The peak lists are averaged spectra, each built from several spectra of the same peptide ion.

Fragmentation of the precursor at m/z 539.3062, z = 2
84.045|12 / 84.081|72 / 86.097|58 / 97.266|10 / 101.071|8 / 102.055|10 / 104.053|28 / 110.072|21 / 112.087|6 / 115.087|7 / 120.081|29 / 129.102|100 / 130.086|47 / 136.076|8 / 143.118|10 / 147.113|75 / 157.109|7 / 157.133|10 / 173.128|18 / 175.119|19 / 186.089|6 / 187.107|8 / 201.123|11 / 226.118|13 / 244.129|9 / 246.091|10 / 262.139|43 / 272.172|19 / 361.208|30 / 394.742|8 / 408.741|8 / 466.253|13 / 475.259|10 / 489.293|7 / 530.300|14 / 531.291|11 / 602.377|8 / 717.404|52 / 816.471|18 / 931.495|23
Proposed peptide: RGFKLDVDK
Chance of being right: 98%
PTMs: none | Molecular formula: C48H80N14O14 | Theoretical neutral mass: 1076.5978 Da | Bonds covered: 5 of 8 | Species: Escherichia coli
Fragment ions: 147.113 y1, 262.139 y2, 489.293 b4, 602.377 b5, 717.404 b6, 816.471 b7, 408.741 b7++, 931.495 b8, 466.253 b8++, 129.102 y1-H2O, 130.086 y1-NH3, 244.129 y2-H2O, 530.300 precursor-H2O++, 84.081 immonium K-NH3, 86.097 immonium L/I, 112.087 immonium R-NH3, 120.081 immonium F

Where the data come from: The sample was sourced from Escherichia coli. The method of fragmentation was HCD.